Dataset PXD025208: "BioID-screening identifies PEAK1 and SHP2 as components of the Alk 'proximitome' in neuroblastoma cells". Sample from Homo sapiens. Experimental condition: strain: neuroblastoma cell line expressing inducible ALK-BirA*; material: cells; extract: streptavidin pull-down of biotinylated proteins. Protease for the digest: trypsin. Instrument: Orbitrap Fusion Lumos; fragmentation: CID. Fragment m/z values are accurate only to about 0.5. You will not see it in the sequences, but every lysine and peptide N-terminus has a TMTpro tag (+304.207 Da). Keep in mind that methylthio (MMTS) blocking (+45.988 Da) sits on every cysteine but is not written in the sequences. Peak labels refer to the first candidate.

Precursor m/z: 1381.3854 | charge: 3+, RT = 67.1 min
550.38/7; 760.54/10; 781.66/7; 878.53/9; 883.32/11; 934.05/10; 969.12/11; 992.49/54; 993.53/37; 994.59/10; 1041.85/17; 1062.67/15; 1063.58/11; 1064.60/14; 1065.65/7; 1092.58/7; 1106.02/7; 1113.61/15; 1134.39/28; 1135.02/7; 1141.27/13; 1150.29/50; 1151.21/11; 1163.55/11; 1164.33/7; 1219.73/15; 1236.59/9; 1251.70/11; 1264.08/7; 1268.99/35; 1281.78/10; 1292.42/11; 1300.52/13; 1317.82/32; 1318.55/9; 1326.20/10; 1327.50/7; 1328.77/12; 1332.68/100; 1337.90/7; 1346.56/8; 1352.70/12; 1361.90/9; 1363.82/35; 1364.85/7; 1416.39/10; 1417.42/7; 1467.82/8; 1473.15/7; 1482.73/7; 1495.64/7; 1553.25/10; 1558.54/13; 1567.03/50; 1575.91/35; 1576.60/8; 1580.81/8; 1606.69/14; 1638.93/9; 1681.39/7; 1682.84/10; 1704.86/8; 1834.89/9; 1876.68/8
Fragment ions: y(5)-17 = 878.53, y(6) = 992.49, y(6) 13C = 993.53, b(14)^2+ = 1106.02, b(16)^2+ = 1219.73, b(5) = 1251.70, b(17)^2+ = 1268.99, y(21)^2+ = 1281.78, y(9) = 1292.42, b(18)^2+ = 1326.20, b(19)-18^2+ or a(6) = 1352.70, b(19)^2+ = 1361.90, b(6)-17 = 1363.82, b(6)-17 13C = 1364.85, b(7) = 1467.82, b(21)^2+ = 1482.73, b(23)^2+ = 1575.91, b(8) = 1580.81, y(13) = 1704.86
Interpretation: QKQEEESLGQVTDQ[Deamidated]VEVNAQNSVPDEEAK
Confidence: 35%
Alternatives: QKQEEESLGQ[Deamidated]VTDQVEVNAQNSVPDEEAK, 30%; QKQEEESLGQVTDQVEVN[Deamidated]AQNSVPDEEAK, 10%; QKQEEESLGQVTDQVEVNAQNSVPDEEAK as its M+1 isotope, 5%
Precursor neutral mass: 4141.134 Da